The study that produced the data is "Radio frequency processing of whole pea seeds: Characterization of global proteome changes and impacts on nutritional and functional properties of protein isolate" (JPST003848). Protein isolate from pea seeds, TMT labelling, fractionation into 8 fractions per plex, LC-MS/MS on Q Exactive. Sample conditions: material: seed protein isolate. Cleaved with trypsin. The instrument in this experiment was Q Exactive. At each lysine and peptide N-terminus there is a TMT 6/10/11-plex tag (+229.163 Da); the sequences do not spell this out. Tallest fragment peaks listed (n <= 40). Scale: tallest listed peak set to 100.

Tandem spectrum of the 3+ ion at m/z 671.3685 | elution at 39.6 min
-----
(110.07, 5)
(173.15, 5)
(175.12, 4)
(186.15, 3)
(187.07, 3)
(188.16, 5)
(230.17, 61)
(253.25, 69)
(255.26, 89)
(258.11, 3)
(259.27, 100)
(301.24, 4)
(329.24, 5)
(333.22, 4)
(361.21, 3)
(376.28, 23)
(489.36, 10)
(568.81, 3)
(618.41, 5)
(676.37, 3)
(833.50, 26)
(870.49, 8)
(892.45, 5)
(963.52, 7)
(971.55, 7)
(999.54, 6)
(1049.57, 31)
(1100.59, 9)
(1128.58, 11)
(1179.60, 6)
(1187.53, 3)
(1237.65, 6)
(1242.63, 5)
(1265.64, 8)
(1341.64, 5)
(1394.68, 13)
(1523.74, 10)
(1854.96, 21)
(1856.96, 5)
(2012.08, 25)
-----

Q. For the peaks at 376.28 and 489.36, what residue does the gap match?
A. Subtraction gives 113.08, which matches the residue mass of leucine or isoleucine (L/I) (113.08).

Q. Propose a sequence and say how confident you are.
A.
1. MKDTDSEEELK | 99%

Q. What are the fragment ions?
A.
230.17 intact tag
333.22 a(1)
361.21 b(1)
376.28 y(1)
489.36 y(2)
568.81 b(6)++
618.41 y(3)
833.50 b(3)
963.52 y(6)
1049.57 b(5)
1179.60 y(8)
1237.65 a(7)
1265.64 b(7)
1394.68 b(8)
1523.74 b(9)
2012.08 prec

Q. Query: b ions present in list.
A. b1, b3, b5, b6, b7, b8 and b9.